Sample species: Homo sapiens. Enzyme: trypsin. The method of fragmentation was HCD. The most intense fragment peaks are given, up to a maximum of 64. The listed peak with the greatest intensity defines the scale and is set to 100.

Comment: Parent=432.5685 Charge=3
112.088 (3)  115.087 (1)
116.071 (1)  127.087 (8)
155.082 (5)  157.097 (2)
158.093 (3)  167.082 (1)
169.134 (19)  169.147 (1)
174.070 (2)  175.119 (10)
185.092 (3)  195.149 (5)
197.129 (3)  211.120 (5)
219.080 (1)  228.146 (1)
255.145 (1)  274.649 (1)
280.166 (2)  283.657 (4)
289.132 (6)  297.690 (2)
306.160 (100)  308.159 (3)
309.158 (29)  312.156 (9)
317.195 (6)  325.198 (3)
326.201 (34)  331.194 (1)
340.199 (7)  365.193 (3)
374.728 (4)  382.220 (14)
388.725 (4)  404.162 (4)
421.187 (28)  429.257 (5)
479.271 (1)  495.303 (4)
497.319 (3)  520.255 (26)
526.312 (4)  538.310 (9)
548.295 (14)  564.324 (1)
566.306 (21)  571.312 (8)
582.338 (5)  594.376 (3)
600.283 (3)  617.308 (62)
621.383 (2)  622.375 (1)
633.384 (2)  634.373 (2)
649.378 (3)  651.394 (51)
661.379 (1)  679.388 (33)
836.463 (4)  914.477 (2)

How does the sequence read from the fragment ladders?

Precursor at m/z 432.5685 and 3+, hence neutral mass 1294.684 Da.

Take water plus a proton (19.018) as the start and read the y series from the C-terminus:
y1 175.119: +156.101 = R
y2 306.160: +131.041 = M
y3 421.187: +115.027 = D
y4 520.255: +99.068 = V
y5 617.308: +97.053 = P
y? 914.477: +297.169 = a gap, not read here
Taking the last y ion from MH+ leaves 381.21 = a gap, not read here

Series: b; read from: N-terminus; start: a proton (1.007):
b2 155.082: +154.075 = a gap, perhaps G + P
b4 382.220: +227.138 = a gap, perhaps A + R, or L/I + N, or Q + V
b5 479.271: +97.051 = P
b6 566.306: +87.035 = S
b7 679.388: +113.082 = L/I

Putting the steps together: [154.075 Da][227.138 Da]PSLPVDMR. This is not a full sequence. Each L may be isoleucine.

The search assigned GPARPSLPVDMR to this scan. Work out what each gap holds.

GP weighs 154.074, for the gap of 154.075.
AR weighs 227.138, for the gap of 227.138.
Calculated mass 1294.682 Da; observed 1294.684 Da.

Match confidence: very strong
Ion assignments:
- R-NH3 immonium, 112.088
- a2, 127.087
- b2, 155.082
- internal PS-CO, 157.097
- y1-NH3, 158.093
- internal PS-H2O, 167.082
- internal PV-CO, 169.134
- y1, 175.119
- internal PS, 185.092
- internal PV, 197.129
- internal AR, 228.146
- b6-H2O^2, 274.649
- b6^2, 283.657
- y2-NH3, 289.132
- y2, 306.160
- y5^2, 309.158
- internal PVD, 312.156
- internal PAR, 325.198
- b7-H2O^2, 331.194
- b7^2, 340.199
- b4-NH3, 365.193
- b4, 382.220
- b8^2, 388.725
- y3-NH3, 404.162
- y3, 421.187
- b9-H2O^2, 429.257
- b5, 479.271
- y4, 520.255
- a6, 538.310
- b6-H2O, 548.295
- b6, 566.306
- y10^2, 571.312
- y5-NH3, 600.283
- y5, 617.308
- a7, 651.394
- b7-H2O, 661.379
- b7, 679.388
- y8, 914.477